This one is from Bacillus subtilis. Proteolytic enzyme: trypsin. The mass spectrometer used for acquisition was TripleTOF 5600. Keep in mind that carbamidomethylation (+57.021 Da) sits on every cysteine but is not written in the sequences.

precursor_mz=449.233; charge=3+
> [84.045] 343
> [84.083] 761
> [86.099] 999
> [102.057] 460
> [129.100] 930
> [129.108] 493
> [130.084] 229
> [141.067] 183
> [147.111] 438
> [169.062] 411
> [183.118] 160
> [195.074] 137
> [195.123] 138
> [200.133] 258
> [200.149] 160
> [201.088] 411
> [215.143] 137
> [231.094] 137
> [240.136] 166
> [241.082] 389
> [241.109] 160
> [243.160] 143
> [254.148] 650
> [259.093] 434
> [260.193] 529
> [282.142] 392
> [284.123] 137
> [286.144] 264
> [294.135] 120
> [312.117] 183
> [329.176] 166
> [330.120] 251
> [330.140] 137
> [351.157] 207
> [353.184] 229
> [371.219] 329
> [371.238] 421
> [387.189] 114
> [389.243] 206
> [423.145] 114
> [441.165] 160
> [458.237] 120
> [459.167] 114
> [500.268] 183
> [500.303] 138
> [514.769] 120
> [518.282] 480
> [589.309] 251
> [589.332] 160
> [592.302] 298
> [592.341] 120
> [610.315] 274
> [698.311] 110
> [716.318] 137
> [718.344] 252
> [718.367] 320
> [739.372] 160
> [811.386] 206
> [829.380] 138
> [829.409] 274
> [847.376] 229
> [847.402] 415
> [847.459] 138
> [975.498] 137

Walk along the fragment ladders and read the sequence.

The neutral mass is 1344.677 Da for the 3+ precursor at m/z 449.233.

From the C-terminus, the y series, with water plus one proton (19.018) as its origin:
y1 147.111: +128.093 = K
y2 260.193: +113.082 = L/I
y3 389.243: +129.050 = E
y4 518.282: +129.039 = E
y5 589.309: +71.027 = A
y6 718.367: +129.058 = E
y7 847.402: +129.035 = E
y8 975.498: +128.096 = K
From the final y ion to the full peptide (MH+): 370.19 = residues not identified by this step

Reading, N- to C-terminus: (370.19 Da)KEEAEELK (unresolved stretches are given as masses). L = Leu or Ile.

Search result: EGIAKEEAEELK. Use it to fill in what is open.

EGIA weighs 370.185, for the gap of 370.19.
Peptide mass: 1344.677 Da (calculated).

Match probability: 0.99
Fragment ions:
ion	m/z
y1 +K	147.11
y2 +L	260.19
y3 +E	389.24
y3^2	195.12
y4 +E	518.28
y5 +A	589.31
y6 +E	718.37
y7 +E	847.40
y8 +K	975.50
y1-H2O	129.10
y1-NH3	130.08
y4-H2O	500.27
y7-H2O	829.38
y9-H2O^2	514.77
b2-H2O	169.06
b3-H2O	282.14
b4-H2O	353.18
b6-H2O	610.32
b7-H2O	739.37
b8-NH3	811.39
a1	102.06
int. KEE	387.19
int. EEAE	459.17
E-H2O immonium	84.05
L/I immonium	86.10